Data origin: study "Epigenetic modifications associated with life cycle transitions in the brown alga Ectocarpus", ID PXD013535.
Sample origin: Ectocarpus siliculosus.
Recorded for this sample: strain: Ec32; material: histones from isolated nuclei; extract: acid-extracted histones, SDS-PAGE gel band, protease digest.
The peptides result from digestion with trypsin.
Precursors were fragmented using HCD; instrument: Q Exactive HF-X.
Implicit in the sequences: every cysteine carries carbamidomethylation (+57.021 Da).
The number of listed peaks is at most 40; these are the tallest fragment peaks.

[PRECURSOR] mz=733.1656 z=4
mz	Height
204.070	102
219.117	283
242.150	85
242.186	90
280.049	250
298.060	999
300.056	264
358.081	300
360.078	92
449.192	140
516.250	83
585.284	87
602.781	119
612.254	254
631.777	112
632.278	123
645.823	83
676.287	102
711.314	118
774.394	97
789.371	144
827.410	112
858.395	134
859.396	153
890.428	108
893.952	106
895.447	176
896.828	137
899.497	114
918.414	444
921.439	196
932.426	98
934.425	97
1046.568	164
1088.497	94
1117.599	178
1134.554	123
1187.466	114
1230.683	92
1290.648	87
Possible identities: {"LKPTATIDYKQVDILLAFSTEHGKIK": 0.60}
Assignments: y10 1117.599, y9 1046.568, y24+++ 896.828, y8 899.497, y11 1230.683, b2 242.186